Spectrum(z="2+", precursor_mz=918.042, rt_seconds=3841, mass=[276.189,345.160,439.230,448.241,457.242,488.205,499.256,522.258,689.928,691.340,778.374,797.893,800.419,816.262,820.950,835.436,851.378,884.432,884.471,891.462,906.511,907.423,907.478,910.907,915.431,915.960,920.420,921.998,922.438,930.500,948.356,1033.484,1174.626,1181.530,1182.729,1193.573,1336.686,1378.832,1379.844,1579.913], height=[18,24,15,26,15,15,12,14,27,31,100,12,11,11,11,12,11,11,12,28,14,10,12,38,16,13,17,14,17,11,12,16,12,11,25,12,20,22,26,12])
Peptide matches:
1) IAGSQPVGVNIAELVLVR | 55%
2) anything else | 45%
Precursor neutral mass: 1834.069 Da
Peak assignments: y11 = 1182.729, y13 = 1378.832, y13++ = 689.928, b5 = 457.242, b5-H2O = 439.230, y13 iso1 = 1379.844

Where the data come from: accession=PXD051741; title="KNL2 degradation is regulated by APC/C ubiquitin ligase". Organism: Arabidopsis thaliana. Sample conditions: extract: IgG bead affinity purification, in-gel tryptic digest. Proteolysis: trypsin. Instrument | maXis.